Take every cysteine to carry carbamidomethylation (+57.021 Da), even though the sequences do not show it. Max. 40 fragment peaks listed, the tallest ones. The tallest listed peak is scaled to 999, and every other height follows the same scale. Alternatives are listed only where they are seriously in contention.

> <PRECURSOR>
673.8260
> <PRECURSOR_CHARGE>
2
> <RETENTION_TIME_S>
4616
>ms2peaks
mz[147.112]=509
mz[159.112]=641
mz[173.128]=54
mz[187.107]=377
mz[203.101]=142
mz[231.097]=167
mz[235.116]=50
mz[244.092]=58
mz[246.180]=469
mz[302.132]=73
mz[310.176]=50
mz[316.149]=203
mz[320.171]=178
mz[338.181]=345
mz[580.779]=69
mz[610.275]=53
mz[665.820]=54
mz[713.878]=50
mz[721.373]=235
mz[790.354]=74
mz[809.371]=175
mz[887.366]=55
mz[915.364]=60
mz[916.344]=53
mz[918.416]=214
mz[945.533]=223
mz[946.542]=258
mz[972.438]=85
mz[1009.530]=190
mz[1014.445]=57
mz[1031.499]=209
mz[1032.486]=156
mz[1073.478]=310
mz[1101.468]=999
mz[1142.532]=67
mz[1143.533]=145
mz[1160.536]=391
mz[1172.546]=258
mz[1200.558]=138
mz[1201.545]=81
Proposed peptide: SVELQTEYEVK and a sodium ion in place of a proton (+21.982 Da), position not fixed by the fragments, 90%
Protein: ATP synthase subunit b (atpF, A0A1Z3N3P3) | Location: 60-70 | Taxon: Bdellovibrio bacteriovorus | Measured neutral mass: 1345.637 Da
Marked peaks:
y1 147.11
a2 159.11
b2 187.11
y2 246.18
b3 316.15
y9++ 580.78
y6 790.35
b7 809.37
y7 918.42
b8 972.44
y8 1031.50
a9 1073.48
b9 1101.47
y9-H2O 1142.53
y9-NH3 1143.53
y9 1160.54

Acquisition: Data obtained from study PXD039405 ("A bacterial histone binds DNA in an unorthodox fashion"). Peptides were produced with trypsin as the protease. Ion dissociation was performed by HCD.